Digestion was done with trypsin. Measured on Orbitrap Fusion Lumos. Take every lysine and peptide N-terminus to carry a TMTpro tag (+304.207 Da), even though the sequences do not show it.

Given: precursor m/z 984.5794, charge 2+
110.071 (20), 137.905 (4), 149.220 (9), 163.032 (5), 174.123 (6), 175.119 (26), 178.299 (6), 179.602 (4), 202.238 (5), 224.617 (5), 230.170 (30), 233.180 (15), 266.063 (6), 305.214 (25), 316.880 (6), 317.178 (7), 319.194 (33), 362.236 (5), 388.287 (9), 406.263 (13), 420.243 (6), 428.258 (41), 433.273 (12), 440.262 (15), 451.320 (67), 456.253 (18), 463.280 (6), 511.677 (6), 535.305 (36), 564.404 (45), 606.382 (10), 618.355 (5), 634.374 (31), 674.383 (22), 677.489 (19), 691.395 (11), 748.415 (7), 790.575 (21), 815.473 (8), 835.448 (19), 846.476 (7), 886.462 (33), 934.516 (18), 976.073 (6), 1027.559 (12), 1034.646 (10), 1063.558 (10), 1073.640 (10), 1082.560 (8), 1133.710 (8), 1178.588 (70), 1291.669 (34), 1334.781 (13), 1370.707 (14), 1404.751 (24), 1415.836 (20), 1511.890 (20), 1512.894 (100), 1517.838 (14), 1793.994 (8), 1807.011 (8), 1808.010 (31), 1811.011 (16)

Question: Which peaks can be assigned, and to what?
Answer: y1 +K 451.32, y2 +L 564.40, y3 +I 677.49, y4 +L 790.58, y6 +ED 1034.65, y7 +V 1133.71, y10 +GGS 1334.78, b1 +T 406.26, b2 +E 535.31, b3 +V 634.37, b4 +G 691.40, b5 +G 748.42, b6 +S 835.45, b7 +V 934.52, b8 +E 1063.56, b9 +D 1178.59, b10 +L 1291.67, b11 +I 1404.75, b12 +L 1517.84, y11-18 1415.84, a3 606.38, prec-17^2+ 976.07, intact tag 305.21

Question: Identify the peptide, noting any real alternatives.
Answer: TEVGGSVEDLILK
ID confidence: 0.99

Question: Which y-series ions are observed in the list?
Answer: y1, y2, y3, y4, y6, y7 and y10.

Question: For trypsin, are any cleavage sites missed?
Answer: The peptide contains none.

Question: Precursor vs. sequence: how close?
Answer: Calculation gives m/z 984.5791, hence an error of +0.3 ppm.

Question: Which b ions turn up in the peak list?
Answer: b1, b2, b3, b4, b5, b6, b7, b8, b9, b10, b11 and b12.